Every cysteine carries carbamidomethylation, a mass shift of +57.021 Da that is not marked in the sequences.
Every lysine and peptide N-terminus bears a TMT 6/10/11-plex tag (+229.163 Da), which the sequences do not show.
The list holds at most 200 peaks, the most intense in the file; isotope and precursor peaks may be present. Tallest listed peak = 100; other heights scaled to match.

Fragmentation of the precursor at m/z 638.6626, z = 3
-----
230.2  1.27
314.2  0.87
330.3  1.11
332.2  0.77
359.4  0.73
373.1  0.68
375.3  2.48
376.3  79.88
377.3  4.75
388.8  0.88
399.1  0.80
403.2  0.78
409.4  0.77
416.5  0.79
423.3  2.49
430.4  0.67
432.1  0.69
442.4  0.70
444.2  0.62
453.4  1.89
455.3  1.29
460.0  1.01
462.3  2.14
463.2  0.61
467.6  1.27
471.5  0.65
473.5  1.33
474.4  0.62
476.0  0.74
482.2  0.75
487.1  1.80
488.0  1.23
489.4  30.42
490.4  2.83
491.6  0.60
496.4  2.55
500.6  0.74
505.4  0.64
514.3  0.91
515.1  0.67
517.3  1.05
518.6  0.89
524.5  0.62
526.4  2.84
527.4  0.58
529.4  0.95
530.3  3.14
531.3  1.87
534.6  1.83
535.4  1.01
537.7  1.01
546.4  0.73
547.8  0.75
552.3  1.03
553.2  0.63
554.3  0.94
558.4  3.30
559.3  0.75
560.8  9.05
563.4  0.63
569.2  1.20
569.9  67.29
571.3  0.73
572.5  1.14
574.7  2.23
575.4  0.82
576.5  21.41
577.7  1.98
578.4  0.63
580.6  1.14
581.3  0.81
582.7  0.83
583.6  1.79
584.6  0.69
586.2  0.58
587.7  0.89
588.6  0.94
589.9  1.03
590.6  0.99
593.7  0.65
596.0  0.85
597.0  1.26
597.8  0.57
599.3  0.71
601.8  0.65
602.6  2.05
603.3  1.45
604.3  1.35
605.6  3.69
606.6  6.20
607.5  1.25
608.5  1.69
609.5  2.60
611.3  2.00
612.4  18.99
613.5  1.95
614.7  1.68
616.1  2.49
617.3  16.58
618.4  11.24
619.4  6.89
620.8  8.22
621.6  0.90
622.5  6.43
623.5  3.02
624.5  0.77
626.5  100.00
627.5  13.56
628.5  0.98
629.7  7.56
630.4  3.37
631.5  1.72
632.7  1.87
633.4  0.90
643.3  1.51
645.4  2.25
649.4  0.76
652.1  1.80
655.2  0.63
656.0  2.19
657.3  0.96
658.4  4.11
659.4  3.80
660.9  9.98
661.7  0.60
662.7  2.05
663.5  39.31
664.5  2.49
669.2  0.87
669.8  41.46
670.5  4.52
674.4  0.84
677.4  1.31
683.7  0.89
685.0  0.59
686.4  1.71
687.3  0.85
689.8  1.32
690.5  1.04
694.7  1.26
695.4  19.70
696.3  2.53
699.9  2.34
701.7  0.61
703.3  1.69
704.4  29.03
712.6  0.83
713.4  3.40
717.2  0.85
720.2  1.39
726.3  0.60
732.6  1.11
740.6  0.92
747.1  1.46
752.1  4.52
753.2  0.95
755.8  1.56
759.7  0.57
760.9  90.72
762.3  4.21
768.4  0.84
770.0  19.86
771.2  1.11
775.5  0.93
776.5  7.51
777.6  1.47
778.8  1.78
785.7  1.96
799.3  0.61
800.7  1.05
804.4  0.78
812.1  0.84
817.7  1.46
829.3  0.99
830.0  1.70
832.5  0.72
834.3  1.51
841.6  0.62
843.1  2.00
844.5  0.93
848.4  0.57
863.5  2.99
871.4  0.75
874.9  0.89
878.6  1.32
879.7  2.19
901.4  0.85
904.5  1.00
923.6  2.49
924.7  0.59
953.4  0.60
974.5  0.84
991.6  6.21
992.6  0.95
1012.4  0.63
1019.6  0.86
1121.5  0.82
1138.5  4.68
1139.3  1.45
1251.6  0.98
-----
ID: CQDETQM(+15.99)ISSLK
Confidence in the match: 0.99
Mods: oxidation on M7 | Chemical formula: C73[13C]8H138N18[15N]2O28S2 | Precursor mass error: +1.0 ppm | Intensity explained: 67% | Cleavages seen: 8 of 11 | Source protein: Epidermal growth factor receptor substrate 15-like 1 (EPS15L1, Q9UBC2) | Protein positions: 470-481 | Neutral mass: 1912.966 Da | Residues the ladder does not order: C1-E4
Explained peaks:
m/z 376.3: y1
m/z 377.3: y1 isotope
m/z 462.3: y6 2+
m/z 489.4: y2
m/z 496.4: b6 2+
m/z 526.4: y7 2+
m/z 558.4: y3-H2O
m/z 559.3: y3-H2O isotope
m/z 560.8: b7-H2O 2+
m/z 569.9: b7 2+
m/z 576.5: y3
m/z 617.3: b8-H2O 2+
m/z 626.5: b8 2+
m/z 645.4: y4-H2O
m/z 660.9: b9-H2O 2+
m/z 663.5: y4
m/z 664.5: y4 isotope
m/z 669.8: b9 2+
m/z 704.4: b10-H2O 2+
m/z 713.4: b10 2+
m/z 760.9: b11-H2O 2+
m/z 762.3: b4
m/z 770.0: b11 2+
m/z 776.5: y5
m/z 777.6: y5 isotope
m/z 863.5: b5
m/z 923.6: y6
m/z 924.7: y6 isotope
m/z 991.6: b6
m/z 992.6: b6 isotope
m/z 1138.5: b7
m/z 1139.3: b7 isotope

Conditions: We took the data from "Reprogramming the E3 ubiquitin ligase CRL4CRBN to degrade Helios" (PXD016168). Organism of origin: Homo sapiens. The sample was digested using trypsin. The measurements used Orbitrap Fusion Lumos as the mass spectrometer and CID for fragmentation. The fragment scans are low resolution (about ±0.5 m/z).